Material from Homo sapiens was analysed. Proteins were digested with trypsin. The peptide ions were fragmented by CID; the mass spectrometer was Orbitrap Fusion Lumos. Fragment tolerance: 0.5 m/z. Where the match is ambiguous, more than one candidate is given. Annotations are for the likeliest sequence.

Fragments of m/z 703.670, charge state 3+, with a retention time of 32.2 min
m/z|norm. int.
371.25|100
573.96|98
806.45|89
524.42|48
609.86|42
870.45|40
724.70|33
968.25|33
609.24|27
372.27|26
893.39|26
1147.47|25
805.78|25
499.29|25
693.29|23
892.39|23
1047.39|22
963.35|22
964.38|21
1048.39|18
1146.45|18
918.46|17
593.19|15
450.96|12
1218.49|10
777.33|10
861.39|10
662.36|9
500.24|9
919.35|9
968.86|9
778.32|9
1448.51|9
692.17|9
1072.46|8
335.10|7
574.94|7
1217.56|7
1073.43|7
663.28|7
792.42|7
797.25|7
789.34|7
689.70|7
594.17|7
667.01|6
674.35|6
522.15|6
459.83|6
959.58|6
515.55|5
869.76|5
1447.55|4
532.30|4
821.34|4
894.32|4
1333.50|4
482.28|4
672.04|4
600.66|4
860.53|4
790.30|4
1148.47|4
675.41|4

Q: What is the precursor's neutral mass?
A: First m/z − 1.00728, then × 3: 2107.988 Da.

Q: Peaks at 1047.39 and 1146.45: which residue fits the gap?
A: A residue mass of 99.07, that of valine (V), matches the observed gap of 99.06.

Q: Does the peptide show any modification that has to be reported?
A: Yes, it carries a TMT 6/10/11-plex tag on the N-terminus.

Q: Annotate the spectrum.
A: y3 +PVR = 371.25, y4 +Q = 499.29, y5 +Y = 662.36, y6 +D = 777.33, y7 +D = 892.39, y8 +A = 963.35, y15²⁺ = 861.39, b6 = 789.34, b7 +E = 918.46, b8 +E = 1047.39, b8²⁺ = 524.42, b9 +V = 1146.45, b9²⁺ = 573.96, b10 +A = 1217.56, b10²⁺ = 609.24, b11²⁺ +D = 667.01, b12 +D = 1447.55, b12²⁺ = 724.70, b13²⁺ +Y = 805.78, b16²⁺ +QPV = 968.25, a5 = 674.35, y3 M+1 = 372.27, y4 M+1 = 500.24, b6 M+1 = 790.30, b7 M+1 = 919.35, b8 M+1 = 1048.39

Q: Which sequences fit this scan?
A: [+229.1629]-ASGQESEEVADDYQPVR - secure, 99%

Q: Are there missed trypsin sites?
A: No site was missed.

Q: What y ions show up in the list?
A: y3, y4, y5, y6, y7, y8 and y15.

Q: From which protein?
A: E3 ubiquitin-protein ligase RNF168 (RNF168, Q8IYW5), residues 92 to 108.